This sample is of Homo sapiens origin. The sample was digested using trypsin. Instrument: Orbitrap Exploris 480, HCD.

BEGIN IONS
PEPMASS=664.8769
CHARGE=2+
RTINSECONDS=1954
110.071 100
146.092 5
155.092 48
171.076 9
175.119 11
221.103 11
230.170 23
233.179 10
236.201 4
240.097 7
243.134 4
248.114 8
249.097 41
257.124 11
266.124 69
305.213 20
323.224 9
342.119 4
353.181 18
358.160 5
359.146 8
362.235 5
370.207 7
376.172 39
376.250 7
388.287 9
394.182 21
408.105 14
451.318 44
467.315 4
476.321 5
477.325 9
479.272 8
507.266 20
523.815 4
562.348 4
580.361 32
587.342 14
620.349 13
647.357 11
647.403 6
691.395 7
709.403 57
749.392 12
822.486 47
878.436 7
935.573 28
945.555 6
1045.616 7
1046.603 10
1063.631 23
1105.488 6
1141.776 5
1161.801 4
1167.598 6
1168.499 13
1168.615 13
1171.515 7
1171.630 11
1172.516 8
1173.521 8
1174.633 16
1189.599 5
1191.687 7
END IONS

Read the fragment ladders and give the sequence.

The precursor m/z of 664.8769 at charge 2+ translates to a neutral mass of 1327.739 Da.

y series, read from the C-terminus, beginning at water plus a proton (19.018):
y1 451.318: +432.300 = K(+304.21)
y2 580.361: +129.043 = E
y3 709.403: +129.042 = E
y4 822.486: +113.083 = L/I
y5 935.573: +113.087 = L/I
y6 1063.631: +128.058 = Q
y7 1191.687: +128.056 = Q
From the end of the y ladder to the whole peptide (MH+): 137.06 = H

The b-ion series, read from the N-terminus, with a start of 1.007 (one proton):
b2 266.124: +265.117 = a gap that may be H + Q (this step gives no order)
b3 394.182: +128.058 = Q
b4 507.266: +113.084 = L/I
b5 620.349: +113.083 = L/I
b6 749.392: +129.043 = E
b7 878.436: +129.044 = E
End of the b ladder to MH+ - H2O: 432.30 = K(+304.21)

matched_peptide = HQQLLEEK[+304.2071]; calculated_mass = 1327.742 Da. The masses do not tell L from I, so that choice is not read from the ladders.

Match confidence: 99%
Annotated peaks:
110.071	Imm-H
243.134	int. LE
248.114	b2-H2O
249.097	b2-NH3
257.124	int. QQ
266.124	b2
305.213	whole tag
370.207	int. QQL
376.172	b3-H2O
394.182	b3
451.318	y1
479.272	a4
507.266	b4
562.348	y2-H2O
580.361	y2
587.342	y7-H2O^2+
620.349	b5
691.395	y3-H2O
709.403	y3
749.392	b6
822.486	y4
878.436	b7
935.573	y5
1045.616	y6-H2O
1046.603	y6-NH3
1063.631	y6
1191.687	y7